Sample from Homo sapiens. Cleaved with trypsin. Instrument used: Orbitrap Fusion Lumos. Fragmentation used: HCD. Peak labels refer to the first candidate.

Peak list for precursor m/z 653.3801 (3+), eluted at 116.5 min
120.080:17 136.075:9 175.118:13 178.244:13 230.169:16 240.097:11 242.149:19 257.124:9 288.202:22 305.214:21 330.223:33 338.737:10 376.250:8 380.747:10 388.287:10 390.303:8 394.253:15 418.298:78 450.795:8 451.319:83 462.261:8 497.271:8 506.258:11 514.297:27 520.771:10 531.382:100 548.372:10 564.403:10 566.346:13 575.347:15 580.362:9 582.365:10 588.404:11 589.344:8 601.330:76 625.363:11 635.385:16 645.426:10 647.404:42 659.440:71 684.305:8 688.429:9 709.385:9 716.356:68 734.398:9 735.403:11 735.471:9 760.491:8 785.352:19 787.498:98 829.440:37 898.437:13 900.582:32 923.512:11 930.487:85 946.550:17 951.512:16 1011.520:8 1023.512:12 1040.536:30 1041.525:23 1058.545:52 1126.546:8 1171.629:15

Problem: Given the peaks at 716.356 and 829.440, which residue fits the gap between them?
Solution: A difference of 113.084 is observed; it matches leucine or isoleucine (L/I), residue mass 113.084.

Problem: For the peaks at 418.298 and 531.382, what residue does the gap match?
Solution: The spacing of 113.084 matches leucine or isoleucine (L/I), whose residue mass is 113.084.

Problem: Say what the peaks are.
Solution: y1+ = 175.118, int(LQ) = 242.149, int(QQ) = 257.124, y2+ = 288.202, whole tag = 305.214, a1+ = 390.303, b1+ = 418.298, y4-NH3+ = 497.271, y4+ = 514.297, y9-H2O++ = 520.771, b2+ = 531.382, y5+ = 601.330, b3+ = 659.440, y6+ = 716.356, b4+ = 787.498, y7+ = 829.440, b5+ = 900.582, y8+ = 930.487, y9-H2O+ = 1040.536, y9-NH3+ = 1041.525, y9+ = 1058.545, y10+ = 1171.629

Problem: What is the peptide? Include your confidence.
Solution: (+304.21)-LLQQLQTLDSPELR (high)